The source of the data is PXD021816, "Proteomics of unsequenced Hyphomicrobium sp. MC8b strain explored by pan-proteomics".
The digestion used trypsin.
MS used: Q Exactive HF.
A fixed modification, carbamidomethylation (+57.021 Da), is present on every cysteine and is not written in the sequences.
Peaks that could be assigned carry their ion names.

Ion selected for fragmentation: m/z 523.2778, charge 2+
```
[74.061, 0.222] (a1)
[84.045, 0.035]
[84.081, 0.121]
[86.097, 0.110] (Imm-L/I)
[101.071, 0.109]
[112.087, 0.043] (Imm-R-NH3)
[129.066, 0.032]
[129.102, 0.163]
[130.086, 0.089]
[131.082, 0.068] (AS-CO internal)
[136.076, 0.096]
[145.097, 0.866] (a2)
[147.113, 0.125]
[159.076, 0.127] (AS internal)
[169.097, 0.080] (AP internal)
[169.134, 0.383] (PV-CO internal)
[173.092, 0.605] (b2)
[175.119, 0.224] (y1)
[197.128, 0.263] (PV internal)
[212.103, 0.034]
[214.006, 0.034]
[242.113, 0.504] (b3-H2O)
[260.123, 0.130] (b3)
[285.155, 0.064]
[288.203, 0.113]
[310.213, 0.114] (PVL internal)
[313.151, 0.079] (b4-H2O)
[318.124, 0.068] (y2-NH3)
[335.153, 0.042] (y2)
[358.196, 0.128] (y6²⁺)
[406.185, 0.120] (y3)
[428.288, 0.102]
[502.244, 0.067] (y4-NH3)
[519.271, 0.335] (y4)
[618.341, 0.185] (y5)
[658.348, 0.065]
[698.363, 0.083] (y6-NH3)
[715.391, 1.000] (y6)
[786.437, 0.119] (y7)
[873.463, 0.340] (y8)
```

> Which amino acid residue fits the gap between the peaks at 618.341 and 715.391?
The residue matching the gap of 97.050 is proline (P), residue mass 97.053.

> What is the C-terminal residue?
That is arginine (R).

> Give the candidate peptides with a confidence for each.
TASAPVLACR
Probability: 0.99
Other candidates: none

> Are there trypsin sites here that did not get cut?
None present.

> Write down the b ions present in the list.
b2 and b3.

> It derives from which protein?
Arginine biosynthesis bifunctional protein ArgJ (argJ, A0A1I7NS12, Hyphomicrobium facile), residues 61 to 70.

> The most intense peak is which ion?
m/z 715.391 is assigned as y6, that is, the last 6 residues (PVLACR), charge 1+.